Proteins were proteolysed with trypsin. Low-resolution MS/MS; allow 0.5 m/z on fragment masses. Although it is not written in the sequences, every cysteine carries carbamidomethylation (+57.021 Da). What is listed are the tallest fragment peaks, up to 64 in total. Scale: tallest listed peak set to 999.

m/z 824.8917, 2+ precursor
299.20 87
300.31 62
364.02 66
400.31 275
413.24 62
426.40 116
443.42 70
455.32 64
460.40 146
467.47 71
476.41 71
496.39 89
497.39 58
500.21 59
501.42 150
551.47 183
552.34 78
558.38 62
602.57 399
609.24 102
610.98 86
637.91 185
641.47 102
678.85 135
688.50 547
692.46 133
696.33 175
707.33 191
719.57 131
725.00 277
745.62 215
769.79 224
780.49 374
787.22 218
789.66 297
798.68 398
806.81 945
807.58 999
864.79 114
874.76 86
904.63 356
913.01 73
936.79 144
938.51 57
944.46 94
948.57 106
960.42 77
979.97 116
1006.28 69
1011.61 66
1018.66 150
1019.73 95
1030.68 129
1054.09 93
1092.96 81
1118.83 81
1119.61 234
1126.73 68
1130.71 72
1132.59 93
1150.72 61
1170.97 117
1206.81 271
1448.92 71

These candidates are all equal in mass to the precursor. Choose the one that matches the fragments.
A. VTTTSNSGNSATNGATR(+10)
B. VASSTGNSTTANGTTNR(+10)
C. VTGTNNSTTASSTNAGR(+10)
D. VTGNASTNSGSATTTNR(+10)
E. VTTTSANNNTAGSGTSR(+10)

Option D.

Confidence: 0.99
Fragment annotation:
602.57  y5+
904.63  y9+
725.00  y15++
400.31  y3+
1206.81  y12+
1119.61  y11+
745.62  b8+
501.42  y4+
1018.66  y10+
1030.68  b12-NH3+
426.40  b5-NH3+
948.57  a11+
1019.73  y10+ M+1
299.20  y2+
1130.71  b13-H2O+
1448.92  y15+
443.42  b5+